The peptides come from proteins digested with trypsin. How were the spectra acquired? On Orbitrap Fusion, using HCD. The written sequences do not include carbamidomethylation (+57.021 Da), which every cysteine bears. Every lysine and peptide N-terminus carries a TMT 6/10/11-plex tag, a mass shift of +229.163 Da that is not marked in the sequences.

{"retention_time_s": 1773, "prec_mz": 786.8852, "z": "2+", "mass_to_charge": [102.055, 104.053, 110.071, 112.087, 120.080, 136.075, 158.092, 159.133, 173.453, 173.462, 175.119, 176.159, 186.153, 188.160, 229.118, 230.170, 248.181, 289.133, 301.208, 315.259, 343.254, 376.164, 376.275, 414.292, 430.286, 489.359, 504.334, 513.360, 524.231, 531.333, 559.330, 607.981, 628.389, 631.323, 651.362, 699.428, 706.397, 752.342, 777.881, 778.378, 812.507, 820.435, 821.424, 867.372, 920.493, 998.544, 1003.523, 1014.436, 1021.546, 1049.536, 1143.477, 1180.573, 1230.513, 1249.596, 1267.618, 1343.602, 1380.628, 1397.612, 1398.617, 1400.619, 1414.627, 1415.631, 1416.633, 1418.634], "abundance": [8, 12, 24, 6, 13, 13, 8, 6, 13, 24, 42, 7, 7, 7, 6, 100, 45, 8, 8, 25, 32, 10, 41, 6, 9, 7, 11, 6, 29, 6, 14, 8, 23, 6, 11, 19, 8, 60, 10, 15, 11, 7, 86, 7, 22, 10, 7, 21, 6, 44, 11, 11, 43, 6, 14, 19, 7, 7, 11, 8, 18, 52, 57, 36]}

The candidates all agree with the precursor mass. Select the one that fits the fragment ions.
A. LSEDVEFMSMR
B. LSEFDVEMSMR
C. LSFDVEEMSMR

Answer: B (LSEFDVEMSMR).

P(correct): 99%
Explained peaks: 102.055 is imm(E), 104.053 is imm(M), 112.087 is imm(R-NH3), 120.080 is imm(F), 158.092 is y1-NH3, 175.119 is y1, 229.118 is int VE, 230.170 is whole tag, 289.133 is y2-NH3, 315.259 is a1, 343.254 is b1, 376.164 is y3-NH3, 430.286 is b2, 524.231 is y4, 531.333 is a3, 559.330 is b3, 706.397 is b4, 752.342 is y6, 777.881 is prec-H2O²⁺, 778.378 is prec-H2O²⁺ iso1, 821.424 is b5, 867.372 is y7, 920.493 is b6, 1014.436 is y8, 1021.546 is a7, 1049.536 is b7, 1143.477 is y9, 1180.573 is b8, 1230.513 is y10, 1249.596 is b9-H2O, 1267.618 is b9, 1380.628 is b10-H2O